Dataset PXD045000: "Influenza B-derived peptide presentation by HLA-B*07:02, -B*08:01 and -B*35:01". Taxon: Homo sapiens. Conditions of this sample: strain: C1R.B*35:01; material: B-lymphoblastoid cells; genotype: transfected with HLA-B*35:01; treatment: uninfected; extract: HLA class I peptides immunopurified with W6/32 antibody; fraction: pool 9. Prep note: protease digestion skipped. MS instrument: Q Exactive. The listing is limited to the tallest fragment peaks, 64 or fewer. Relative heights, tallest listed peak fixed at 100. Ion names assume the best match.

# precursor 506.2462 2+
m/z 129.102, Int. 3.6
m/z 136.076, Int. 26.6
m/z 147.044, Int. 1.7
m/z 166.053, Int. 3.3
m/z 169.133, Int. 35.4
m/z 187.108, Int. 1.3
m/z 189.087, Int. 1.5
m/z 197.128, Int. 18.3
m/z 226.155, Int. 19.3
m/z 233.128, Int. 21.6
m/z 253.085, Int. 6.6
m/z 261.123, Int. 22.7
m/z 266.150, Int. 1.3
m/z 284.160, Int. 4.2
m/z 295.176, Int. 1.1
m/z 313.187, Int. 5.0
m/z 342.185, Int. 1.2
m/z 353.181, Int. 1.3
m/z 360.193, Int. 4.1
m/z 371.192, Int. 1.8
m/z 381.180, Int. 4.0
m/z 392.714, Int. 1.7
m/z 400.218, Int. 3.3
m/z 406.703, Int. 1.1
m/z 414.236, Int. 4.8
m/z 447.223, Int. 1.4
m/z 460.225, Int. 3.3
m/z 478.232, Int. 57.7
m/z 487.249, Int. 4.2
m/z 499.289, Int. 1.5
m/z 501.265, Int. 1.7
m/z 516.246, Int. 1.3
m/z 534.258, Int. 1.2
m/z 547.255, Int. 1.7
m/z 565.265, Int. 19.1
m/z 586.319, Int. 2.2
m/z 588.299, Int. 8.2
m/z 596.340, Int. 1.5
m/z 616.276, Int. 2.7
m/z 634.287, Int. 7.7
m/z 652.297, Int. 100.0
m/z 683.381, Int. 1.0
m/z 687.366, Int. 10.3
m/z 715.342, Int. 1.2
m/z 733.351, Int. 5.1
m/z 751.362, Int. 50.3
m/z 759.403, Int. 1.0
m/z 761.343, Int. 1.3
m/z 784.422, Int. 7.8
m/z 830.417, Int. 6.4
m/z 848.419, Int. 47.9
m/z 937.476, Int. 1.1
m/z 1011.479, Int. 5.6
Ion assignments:
ion	m/z
y1	166.053
y2	253.085
y3	381.180
y4	478.232
y5	565.265
y6	652.297
y7	751.362
y8	848.419
b2	261.123
b3	360.193
b4	447.223
b5	534.258
b7	759.403
y2-CH4SO	189.087
y4-CH4SO	414.236
y4-H2O	460.225
y5-CH4SO	501.265
y5-H2O	547.255
y6-CH4SO	588.299
y6-H2O	634.287
y7-CH4SO	687.366
y7-H2O	733.351
y8-CH4SO	784.422
b3-H2O	342.185
b5-H2O	516.246
a2	233.128
precursor	1011.479
PV-CO internal	169.133
VS internal	187.108
PV internal	197.128
PK internal	226.155
PVS-H2O internal	266.150
PVS internal	284.160
SPK-H2O internal	295.176
SPK internal	313.187
PVSS internal	371.192
SSPK internal	400.218
PVSSPK internal	596.340
imm. Y	136.076
Putative IDs:
1. YPVSSPKSM[+15.9949] - very strong
PTMs: oxidation on M9; Elemental formula: C44H70N10O15S; Precursor error: +3.5 ppm; Backbone bonds with an ion: 8 of 8; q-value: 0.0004; Protein's organism: Homo sapiens; Observed mass: 1010.478 Da; Residues the ladder does not order: none